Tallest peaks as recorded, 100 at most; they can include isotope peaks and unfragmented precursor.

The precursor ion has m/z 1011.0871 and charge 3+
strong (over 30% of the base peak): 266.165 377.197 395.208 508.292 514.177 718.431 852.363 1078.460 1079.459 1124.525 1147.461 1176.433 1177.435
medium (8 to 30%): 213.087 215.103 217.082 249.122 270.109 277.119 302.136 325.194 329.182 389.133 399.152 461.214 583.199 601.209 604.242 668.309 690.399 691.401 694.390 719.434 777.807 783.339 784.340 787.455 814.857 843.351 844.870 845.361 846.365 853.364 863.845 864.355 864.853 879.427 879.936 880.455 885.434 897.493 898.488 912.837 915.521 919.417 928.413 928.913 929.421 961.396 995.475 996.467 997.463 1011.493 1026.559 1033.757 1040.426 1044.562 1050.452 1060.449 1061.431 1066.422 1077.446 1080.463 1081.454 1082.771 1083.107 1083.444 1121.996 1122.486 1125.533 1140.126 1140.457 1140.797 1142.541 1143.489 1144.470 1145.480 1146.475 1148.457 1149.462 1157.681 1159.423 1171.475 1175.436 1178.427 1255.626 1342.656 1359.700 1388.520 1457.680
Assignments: 213.087 [int(PD)] | 266.165 [y2+] | 270.109 [int(PDG)] | 377.197 [y3-H2O+] | 389.133 [int(GEDS)] | 395.208 [y3+] | 399.152 [int(EPDG)] | 508.292 [y4+] | 514.177 [int(PDGED)] | 601.209 [int(PDGEDS)] | 668.309 [b6+] | 718.431 [y6+] | 719.434 [y6+ isotope] | 783.339 [b7+] | 784.340 [b7+ isotope] | 787.455 [y7-H3PO4+] | 852.363 [b8-H3PO4+] | 853.364 [b8-H3PO4+ isotope] | 879.427 [y16-H3PO4++] | 879.936 [y16-H3PO4++ isotope] | 885.434 [y7+] | 915.521 [y8-H3PO4+] | 919.417 [y16-H2O++] | 928.413 [y16++] | 928.913 [y16++ isotope] | 929.421 [y16++ 2nd isotope] | 995.475 [y8-H2O+] | 996.467 [y8-NH3+] | 997.463 [y8-NH3+ isotope] | 1044.562 [y9-H3PO4+] | 1078.460 [b10-H3PO4+] | 1079.459 [b10-H3PO4+ isotope] | 1080.463 [b10-H3PO4+ 2nd isotope] | 1124.525 [y9-H2O+] | 1125.533 [y9-H2O+ isotope] | 1142.541 [y9+] | 1159.423 [b10-NH3+] | 1176.433 [b10+] | 1177.435 [b10+ isotope] | 1255.626 [y10+] | 1342.656 [y11+] | 1359.700 [y12-H3PO4+] | 1388.520 [b12+] | 1457.680 [y12+]
Sequence: K[Label:2H(4)]GFNGC[Carbamidomethyl]DS[Phospho]PEPDGEDSLEQS[Phospho]PLLEDK[Label:2H(4)]
Confidence in the match: high
Other candidates: none
Calculated mass: 3030.2330 Da; Error: +2.1 ppm; Intensity explained: 59%; From protein: Myocyte-specific enhancer factor 2D (MEF2D, Q14814); Taxon: Homo sapiens

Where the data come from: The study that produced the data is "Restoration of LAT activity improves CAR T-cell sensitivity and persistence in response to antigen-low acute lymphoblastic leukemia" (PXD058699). The sample was taken from Homo sapiens. Conditions of this sample: strain: Jurkat (CD22BBz CAR clone) co-incubated with NALM6; material: cells; time: 15 min co-incubation; extract: phosphopeptides (TiO2 and Fe-NTA enrichment); fraction: high pH fraction 6. Enzyme used for proteolysis: trypsin. The instrument in this experiment was Q Exactive HF-X; ions were fragmented by HCD.